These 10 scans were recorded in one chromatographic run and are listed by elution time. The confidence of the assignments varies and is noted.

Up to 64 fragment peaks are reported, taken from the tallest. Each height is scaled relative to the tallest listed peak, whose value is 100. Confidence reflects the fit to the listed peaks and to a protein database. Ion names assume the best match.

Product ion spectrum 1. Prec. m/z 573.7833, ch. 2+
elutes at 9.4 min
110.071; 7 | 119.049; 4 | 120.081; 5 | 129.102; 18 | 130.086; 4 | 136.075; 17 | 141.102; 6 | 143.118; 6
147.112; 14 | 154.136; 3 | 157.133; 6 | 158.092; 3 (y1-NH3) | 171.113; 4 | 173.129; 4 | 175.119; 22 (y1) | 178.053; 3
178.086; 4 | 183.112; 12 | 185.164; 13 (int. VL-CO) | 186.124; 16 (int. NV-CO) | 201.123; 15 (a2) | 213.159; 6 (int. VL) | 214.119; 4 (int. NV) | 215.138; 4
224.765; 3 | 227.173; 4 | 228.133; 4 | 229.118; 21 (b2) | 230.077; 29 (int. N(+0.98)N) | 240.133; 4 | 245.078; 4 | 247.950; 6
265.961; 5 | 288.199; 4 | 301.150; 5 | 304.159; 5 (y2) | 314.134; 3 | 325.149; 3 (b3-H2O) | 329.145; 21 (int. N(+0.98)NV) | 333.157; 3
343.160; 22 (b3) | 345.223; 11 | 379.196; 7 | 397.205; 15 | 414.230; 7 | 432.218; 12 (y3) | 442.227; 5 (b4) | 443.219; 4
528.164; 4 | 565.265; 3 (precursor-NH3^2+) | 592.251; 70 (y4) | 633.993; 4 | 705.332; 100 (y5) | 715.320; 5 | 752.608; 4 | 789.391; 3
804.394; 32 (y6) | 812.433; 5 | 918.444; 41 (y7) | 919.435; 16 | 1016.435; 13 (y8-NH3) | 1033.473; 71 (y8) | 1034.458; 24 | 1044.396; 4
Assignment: IN(+0.98)NVLC(+57.02)QER
Certainty: 0.90
Lower-ranked matches: INN(+0.98)VLC(+57.02)QER, 0.05
The fragments leave the site open.
Molecular formula: C46H79N15O17S
Matched intensity: 66%
Cleavages seen: 8 of 8
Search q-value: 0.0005
Observed mass: 1145.552 Da

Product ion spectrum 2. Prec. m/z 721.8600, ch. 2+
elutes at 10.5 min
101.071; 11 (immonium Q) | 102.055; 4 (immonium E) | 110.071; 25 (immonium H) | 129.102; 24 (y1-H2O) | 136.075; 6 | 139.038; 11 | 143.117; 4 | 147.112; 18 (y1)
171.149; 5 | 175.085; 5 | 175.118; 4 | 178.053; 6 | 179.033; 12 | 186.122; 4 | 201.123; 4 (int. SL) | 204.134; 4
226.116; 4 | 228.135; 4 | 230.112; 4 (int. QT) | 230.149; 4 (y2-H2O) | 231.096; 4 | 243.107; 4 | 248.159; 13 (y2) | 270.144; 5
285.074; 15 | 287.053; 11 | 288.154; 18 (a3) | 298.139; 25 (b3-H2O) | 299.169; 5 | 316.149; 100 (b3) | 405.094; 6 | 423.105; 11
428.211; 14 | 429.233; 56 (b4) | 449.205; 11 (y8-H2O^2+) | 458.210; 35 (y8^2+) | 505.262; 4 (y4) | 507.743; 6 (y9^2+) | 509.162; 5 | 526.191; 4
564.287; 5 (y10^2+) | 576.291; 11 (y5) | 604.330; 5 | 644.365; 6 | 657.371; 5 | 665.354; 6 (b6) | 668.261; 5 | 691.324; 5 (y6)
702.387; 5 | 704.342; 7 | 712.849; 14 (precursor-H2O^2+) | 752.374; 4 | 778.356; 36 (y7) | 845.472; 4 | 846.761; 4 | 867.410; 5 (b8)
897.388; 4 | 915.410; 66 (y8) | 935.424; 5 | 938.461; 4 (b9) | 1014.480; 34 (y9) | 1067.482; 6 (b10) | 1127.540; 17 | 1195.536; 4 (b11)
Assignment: (+27.99)-SSLLVHSDAEQTK
Certainty: 0.75
Lower-ranked matches: S(+27.99)SLLVHSDAEQTK, 0.05; SS(+27.99)LLVHSDAEQTK, 0.05
The fragments leave the site open.
Observed mass: 1441.705 Da

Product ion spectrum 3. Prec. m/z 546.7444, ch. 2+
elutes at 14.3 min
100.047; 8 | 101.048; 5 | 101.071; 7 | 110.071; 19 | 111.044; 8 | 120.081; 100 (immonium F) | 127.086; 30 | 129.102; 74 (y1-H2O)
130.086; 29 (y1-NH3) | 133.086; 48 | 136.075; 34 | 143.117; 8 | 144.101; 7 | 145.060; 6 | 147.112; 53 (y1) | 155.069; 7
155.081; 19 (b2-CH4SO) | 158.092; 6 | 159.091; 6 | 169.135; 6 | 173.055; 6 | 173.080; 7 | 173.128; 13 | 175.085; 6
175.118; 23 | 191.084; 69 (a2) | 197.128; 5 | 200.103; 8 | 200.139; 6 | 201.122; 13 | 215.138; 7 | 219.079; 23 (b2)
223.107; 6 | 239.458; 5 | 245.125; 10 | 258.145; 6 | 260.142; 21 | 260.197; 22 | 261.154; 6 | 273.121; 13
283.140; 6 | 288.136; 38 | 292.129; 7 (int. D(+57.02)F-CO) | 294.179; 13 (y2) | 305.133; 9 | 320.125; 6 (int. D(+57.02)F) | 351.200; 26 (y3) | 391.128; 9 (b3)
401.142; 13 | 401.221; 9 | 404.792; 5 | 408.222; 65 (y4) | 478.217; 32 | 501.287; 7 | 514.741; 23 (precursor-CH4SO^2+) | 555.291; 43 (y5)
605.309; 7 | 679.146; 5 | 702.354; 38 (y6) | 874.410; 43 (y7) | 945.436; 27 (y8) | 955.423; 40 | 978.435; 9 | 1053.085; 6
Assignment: M(+15.99)AD(+57.02)FFGGFK
Certainty: 0.90
Molecular formula: C51H69N11O14S
Matched intensity: 54%
Cleavages seen: 8 of 8
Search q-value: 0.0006
Observed mass: 1091.474 Da

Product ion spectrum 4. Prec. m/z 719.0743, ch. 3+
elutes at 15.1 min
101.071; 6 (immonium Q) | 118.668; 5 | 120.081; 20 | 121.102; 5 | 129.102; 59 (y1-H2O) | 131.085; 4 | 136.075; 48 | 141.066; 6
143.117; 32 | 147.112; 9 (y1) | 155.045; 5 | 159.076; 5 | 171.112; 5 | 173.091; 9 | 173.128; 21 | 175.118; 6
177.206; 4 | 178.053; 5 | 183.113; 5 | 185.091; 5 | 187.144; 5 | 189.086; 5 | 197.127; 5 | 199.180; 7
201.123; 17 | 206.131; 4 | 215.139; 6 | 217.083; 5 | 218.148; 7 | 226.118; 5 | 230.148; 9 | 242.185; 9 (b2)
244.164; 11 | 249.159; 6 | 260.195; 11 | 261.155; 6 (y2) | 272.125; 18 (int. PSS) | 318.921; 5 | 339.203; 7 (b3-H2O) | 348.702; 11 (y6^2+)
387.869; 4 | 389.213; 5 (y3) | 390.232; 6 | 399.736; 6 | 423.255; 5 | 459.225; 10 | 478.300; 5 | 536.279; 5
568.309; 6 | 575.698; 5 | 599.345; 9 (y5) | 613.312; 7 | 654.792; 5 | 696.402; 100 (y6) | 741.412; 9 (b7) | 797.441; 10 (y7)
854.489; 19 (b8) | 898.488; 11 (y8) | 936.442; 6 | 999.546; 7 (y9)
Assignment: IKDPSSLLISTTTTPPIQNK with an M+1 precursor
Certainty: 0.99
Molecular formula: C95H164N24O32
Matched intensity: 44%
Cleavages seen: 11 of 19
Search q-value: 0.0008
Observed mass: 2154.201 Da (M+1 peak)

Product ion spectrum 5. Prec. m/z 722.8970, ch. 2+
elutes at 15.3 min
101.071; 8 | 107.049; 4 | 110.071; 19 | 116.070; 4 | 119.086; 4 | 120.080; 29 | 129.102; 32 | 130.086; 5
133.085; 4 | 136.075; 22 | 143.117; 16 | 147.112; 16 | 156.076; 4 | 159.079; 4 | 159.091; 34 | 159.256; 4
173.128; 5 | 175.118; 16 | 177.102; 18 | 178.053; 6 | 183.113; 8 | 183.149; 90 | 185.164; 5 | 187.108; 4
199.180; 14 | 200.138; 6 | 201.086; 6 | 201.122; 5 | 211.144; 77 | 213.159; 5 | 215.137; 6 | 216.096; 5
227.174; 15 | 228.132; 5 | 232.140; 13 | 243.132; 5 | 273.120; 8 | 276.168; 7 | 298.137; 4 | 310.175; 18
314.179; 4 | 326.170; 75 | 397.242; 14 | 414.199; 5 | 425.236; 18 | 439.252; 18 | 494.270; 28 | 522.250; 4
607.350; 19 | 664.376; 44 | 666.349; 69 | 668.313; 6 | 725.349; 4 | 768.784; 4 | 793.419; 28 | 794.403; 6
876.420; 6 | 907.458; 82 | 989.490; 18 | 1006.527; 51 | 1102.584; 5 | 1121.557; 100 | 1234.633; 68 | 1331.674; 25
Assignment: unknown
Observed mass: 1443.779 Da

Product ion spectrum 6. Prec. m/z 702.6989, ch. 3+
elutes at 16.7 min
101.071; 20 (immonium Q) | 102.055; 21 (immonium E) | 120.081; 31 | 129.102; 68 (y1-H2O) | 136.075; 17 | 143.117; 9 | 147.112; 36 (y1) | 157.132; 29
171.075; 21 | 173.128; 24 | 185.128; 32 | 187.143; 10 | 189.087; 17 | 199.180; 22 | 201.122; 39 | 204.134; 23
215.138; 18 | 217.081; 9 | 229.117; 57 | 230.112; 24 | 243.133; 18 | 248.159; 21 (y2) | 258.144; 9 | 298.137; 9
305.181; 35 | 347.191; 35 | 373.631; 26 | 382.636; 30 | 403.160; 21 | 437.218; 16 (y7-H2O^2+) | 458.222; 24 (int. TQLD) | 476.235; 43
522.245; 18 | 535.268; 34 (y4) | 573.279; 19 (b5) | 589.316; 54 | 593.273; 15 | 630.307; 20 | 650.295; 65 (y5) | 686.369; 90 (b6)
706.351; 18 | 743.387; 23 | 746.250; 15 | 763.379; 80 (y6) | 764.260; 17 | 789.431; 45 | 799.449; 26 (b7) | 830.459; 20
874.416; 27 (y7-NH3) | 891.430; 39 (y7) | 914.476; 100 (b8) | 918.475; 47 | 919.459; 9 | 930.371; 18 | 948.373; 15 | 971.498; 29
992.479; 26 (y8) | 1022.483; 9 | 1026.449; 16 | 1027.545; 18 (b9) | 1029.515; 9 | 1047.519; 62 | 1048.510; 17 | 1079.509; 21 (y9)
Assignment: KLESDIIDLSTQLDTE(+57.02)TK
Certainty: 0.60
Lower-ranked matches: KLESDIIDLSTQLDTETK(+57.02), 0.05; anything else, 0.35
The fragments leave the site open.
Observed mass: 2105.075 Da

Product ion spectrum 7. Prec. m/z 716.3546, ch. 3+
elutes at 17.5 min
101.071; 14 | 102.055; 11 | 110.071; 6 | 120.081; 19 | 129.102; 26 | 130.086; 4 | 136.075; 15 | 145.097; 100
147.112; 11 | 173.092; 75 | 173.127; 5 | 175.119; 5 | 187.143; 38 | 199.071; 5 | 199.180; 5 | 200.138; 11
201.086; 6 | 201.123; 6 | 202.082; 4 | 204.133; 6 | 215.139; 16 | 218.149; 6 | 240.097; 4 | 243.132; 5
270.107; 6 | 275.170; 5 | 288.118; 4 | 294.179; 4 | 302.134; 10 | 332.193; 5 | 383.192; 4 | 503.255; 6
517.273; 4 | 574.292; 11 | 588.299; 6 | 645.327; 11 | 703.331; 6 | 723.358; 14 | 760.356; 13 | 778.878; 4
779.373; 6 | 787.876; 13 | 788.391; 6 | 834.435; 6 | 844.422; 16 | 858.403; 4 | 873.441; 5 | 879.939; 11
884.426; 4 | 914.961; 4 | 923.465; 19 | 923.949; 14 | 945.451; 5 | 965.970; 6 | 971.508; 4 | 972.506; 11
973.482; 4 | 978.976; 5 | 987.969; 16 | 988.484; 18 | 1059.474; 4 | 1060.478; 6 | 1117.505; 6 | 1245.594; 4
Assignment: none found
Observed mass: 2146.042 Da

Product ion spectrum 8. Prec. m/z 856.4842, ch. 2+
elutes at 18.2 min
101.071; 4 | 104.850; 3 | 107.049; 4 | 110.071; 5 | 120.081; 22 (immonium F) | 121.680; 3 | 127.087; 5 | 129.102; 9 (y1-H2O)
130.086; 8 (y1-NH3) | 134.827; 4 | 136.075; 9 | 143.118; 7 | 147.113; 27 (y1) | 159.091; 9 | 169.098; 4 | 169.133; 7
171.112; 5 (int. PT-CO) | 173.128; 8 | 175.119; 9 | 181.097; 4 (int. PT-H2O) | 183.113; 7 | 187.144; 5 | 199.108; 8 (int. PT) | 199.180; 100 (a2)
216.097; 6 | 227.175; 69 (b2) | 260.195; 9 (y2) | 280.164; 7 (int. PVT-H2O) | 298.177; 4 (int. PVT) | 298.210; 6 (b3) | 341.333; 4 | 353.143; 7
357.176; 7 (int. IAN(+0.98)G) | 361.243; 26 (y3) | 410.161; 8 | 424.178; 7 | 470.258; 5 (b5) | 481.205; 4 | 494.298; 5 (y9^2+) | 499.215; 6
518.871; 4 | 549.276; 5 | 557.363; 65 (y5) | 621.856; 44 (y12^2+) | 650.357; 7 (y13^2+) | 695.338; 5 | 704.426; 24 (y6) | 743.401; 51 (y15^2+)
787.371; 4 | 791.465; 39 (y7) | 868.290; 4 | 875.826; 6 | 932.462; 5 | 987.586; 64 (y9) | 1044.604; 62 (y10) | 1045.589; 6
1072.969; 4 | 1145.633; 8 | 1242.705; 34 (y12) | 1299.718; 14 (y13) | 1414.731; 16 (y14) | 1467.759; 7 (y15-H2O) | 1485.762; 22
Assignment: LIAN(+0.98)GPTGPVSFPVTIK
Certainty: 0.99
Molecular formula: C80H130N18O23
Matched intensity: 78%
Cleavages seen: 12 of 16
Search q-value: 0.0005
Observed mass: 1710.954 Da

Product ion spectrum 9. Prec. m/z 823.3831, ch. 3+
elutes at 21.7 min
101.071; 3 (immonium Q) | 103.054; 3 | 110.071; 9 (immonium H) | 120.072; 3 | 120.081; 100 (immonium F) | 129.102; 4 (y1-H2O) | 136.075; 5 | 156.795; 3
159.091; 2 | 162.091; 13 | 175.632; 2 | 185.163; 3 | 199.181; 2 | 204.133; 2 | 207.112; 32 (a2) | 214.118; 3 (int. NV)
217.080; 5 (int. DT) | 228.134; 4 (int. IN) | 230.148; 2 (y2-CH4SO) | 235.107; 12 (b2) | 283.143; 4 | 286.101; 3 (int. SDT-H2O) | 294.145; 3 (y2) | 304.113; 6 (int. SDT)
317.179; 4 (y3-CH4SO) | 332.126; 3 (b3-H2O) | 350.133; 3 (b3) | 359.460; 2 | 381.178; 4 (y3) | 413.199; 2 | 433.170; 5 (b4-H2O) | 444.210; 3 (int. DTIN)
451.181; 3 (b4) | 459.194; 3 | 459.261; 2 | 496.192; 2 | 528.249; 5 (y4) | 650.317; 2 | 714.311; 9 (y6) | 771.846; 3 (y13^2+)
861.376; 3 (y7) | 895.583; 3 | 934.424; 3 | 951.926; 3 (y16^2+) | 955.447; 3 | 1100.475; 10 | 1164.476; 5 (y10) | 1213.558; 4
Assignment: FSDTINVFHQISDTFGEFSM(+15.99)K with an M+2 precursor
Certainty: 0.99
Molecular formula: C111H160N26O36S
Matched intensity: 75%
Cleavages seen: 11 of 20
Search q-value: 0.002
Observed mass: 2467.127 Da (M+2 peak)

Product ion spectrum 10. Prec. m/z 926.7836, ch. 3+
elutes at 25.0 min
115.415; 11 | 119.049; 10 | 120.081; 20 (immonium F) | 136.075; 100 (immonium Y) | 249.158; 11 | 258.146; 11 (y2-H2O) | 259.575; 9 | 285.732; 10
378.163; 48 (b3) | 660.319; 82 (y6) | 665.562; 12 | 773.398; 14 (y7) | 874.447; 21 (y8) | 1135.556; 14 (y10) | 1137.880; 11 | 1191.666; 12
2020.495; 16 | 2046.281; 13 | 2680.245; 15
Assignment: VDYISPNSFEYVLNNFTLPESAEK with an M+2 precursor
Certainty: 0.55
Lower-ranked matches: anything else, 0.45
Observed mass: 2777.329 Da (M+2 peak)

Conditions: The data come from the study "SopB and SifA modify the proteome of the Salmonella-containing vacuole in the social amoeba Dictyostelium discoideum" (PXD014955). Organisms in this study: Dictyostelium discoideum and Salmonella enterica subsp. enterica serovar Typhimurium str. 14028S. Conditions of this sample: fraction: gel slice 2. The protease here was trypsin. Fragmentation: HCD; instrument: Q Exactive.